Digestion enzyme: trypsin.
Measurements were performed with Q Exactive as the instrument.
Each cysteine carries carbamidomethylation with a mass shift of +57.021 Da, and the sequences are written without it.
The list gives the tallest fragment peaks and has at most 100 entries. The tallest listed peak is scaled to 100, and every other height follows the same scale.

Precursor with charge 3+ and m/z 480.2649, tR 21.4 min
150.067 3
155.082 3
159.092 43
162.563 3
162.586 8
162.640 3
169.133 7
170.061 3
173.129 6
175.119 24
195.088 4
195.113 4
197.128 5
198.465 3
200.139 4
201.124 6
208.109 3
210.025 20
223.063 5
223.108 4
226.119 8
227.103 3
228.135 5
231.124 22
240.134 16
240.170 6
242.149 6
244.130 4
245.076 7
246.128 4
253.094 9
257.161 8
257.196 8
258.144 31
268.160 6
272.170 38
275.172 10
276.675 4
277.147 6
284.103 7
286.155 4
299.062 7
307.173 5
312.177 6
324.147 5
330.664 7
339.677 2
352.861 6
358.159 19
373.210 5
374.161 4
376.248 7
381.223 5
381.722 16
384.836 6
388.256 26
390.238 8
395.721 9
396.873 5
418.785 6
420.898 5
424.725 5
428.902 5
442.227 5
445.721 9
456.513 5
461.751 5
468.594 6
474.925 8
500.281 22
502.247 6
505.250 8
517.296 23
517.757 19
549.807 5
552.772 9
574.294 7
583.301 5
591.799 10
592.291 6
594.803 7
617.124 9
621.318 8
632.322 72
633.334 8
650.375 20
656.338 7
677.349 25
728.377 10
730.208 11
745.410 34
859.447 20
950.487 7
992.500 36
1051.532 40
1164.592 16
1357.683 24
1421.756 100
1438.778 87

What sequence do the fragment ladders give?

The precursor sits at m/z 480.2649 with charge 3+, so the neutral mass is 1437.773 Da.

y series (read from the C-terminus; start 19.018, water plus a proton):
y2 275.172: +256.154 = a gap that fits K + Q (order open)
y3 388.256: +113.084 = L/I
y4 517.296: +129.040 = E
y5 632.322: +115.026 = D
y6 745.410: +113.088 = L/I
y7 859.447: +114.037 = N
How far from the last y ion to MH+? 579.33 = an unread stretch

The b series is read from the N-terminus and starts from a proton (1.007):
b2 257.196: +256.189 = tentatively K + K
b(n) 1051.532: +794.336 = an unread stretch
Taking water and the last b ion from MH+ leaves 369.24 = an unread stretch

b 257.196 plus y 859.447 differs from the neutral mass plus two protons by 323.14 = a gap that fits H + W (order open)

Putting the steps together: {256.189}{323.14}NLDEL{256.154}. This is not a full sequence. Mass does not tell L from I, so L stands for either.

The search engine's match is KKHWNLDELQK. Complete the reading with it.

KK weighs 256.190, for the gap of 256.189.
HW weighs 323.138, for the gap of 323.14.
QK weighs 256.154, for the gap of 256.154.
Calculated mass 1437.773 Da; observed 1437.773 Da.

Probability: 99%
Identified fragments: 275.17 y2, 388.26 y3, 517.30 y4, 632.32 y5, 745.41 y6, 373.21 y6++, 859.45 y7, 591.80 y9++, 257.20 b2, 461.75 b7++, 1051.53 b8, 257.16 y2-H2O, 258.14 y2-NH3, 500.28 y4-NH3, 728.38 y6-NH3, 1164.59 y9-H2O, 240.17 b2-NH3, 376.25 b3-H2O, 677.35 b5-NH3, 395.72 b6-NH3++, 517.76 b8-NH3++, 574.29 b9-NH3++, 1438.78 parent, 358.16 int(LDE), 159.09 immonium W